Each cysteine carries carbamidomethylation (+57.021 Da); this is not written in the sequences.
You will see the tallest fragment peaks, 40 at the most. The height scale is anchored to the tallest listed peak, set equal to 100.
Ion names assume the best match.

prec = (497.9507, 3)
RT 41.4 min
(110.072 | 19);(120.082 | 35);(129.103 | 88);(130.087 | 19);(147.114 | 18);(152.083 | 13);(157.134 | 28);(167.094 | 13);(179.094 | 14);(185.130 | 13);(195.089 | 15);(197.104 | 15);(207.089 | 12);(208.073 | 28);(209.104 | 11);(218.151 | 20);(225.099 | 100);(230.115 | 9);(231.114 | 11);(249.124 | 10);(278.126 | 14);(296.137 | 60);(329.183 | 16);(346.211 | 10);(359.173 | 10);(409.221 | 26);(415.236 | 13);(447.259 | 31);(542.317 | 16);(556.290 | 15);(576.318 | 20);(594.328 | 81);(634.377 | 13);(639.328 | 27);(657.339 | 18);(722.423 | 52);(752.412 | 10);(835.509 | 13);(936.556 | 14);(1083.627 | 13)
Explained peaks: 147.114 -> y1, 218.151 -> y2, 346.211 -> y3, 447.259 -> y4, 594.328 -> y5, 722.423 -> y6, 835.509 -> y7, 936.556 -> y8, 1083.627 -> y9, 542.317 -> y9++, 634.377 -> y11++, 225.099 -> b2, 296.137 -> b3, 409.221 -> b4, 556.290 -> b5, 657.339 -> b6, 129.103 -> y1-H2O, 130.087 -> y1-NH3, 329.183 -> y3-NH3, 576.318 -> y5-H2O, 207.089 -> b2-H2O, 278.126 -> b3-H2O, 639.328 -> b6-H2O, 752.412 -> b7-H2O, 197.104 -> a2, 157.134 -> AI-CO internal, 185.130 -> AI internal, 209.104 -> HA internal, 230.115 -> TQ internal, 231.114 -> FT-H2O internal, 249.124 -> FT internal, 110.072 -> Imm-H, 120.082 -> Imm-F
Candidate sequences:
- SHAIFTIKFTQAK (prob. 0.99)
Chemical formula: C70H110N18O18 | Mass error: +3.8 ppm | Share of listed intensity explained: 89% | Cleavages seen: 11 of 12 | Protein: Kinesin-like protein KIF16B (KIF16B, Q96L93) | Location: 223-235 | Observed mass: 1490.830 Da

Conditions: Species of origin: Homo sapiens. The digesting enzyme was trypsin. Precursor fragmentation: HCD.